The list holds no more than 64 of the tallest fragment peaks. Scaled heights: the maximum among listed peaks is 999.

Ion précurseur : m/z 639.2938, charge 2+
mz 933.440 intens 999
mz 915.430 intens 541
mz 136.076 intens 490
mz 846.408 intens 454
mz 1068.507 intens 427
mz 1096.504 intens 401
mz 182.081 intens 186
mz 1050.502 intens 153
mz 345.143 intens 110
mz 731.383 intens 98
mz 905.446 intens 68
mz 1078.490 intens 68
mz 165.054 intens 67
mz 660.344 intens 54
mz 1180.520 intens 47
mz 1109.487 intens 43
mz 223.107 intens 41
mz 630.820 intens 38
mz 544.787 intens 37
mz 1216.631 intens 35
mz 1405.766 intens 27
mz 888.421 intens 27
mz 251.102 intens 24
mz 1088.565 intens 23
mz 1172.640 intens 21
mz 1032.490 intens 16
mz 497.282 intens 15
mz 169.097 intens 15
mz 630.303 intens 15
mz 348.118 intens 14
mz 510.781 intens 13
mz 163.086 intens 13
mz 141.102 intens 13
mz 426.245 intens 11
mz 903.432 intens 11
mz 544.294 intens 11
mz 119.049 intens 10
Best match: PATRAYADSYY
P(correct): 99%
Could also be: none
Modifications: none
Chemical formula: C58H80N14O19
Calculated monoisotopic mass: 1276.5724 Da
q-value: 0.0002
Protein: Coiled-coil domain-containing protein 50 (CCDC50, Q8IVM0)
Location: 135-145
Organism: Homo sapiens
Fragment ions:
136.076: Y immonium
141.102: a2
169.097: b2
182.081: y1
223.107: int. SY-CO
251.102: int. SY
345.143: y2
426.245: b4
497.282: b5
660.344: b6
731.383: b7
846.408: b8
905.446: a9
915.430: b9-H2O
933.440: b9
1068.507: a10
1078.490: b10-H2O
1096.504: b10
1109.487: y9
1180.520: y10

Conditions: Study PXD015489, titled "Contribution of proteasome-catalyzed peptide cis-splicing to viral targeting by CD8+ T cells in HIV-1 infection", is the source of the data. Organism(s): Homo sapiens. Which protease was used? None; the peptides were measured undigested. The instrument used was Orbitrap Fusion Lumos.